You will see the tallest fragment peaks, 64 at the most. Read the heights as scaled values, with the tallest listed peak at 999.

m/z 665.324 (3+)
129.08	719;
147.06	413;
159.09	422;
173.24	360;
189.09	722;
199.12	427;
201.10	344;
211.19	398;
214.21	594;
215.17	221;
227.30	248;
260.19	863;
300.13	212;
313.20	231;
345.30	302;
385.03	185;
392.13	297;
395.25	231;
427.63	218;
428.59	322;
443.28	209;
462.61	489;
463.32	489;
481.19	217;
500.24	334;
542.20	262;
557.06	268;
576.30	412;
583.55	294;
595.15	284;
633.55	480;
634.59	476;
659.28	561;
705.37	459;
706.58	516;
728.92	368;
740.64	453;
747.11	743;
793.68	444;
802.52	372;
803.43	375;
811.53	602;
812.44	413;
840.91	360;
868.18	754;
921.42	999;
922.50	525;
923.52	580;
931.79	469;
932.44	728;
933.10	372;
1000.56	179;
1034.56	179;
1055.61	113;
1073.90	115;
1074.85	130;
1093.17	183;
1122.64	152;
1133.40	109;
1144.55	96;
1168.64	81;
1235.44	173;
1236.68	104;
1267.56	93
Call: MGALEEKNSLSEEIANMK (almost certain, 99%)
Formula: C82H140N22O31S2
Bond coverage: 12 of 17
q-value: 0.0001
Organism: Mus musculus
Measured neutral mass: 1992.950 Da
Residues the ladder does not order: E6-S9, S11-E12, N16-M17
Ion assignments:
mz,ion
921.42,y8
260.19,b3 or y2-H2O
868.18,y15²⁺
747.11,y13²⁺
932.44,y17²⁺
189.09,b2
129.08,y1-H2O
811.53,y14²⁺
922.50,y8 iso1
463.32,y4
705.37,y6
147.06,y1
576.30,y5
392.13,y3
481.19,b9²⁺
1034.56,y9
1055.61,b10-H2O

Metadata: The biological material was derived from Mus musculus. Conditions of this sample: strain: Swiss; material: brain synaptic membrane fraction; time: postnatal day 15; extract: immunoprecipitation, on-bead tryptic digest. The peptides come from proteins digested with trypsin. The instrument in this experiment was Orbitrap Fusion Lumos; ions were fragmented by HCD. Fragment masses are of low resolution, good to about 0.5 m/z.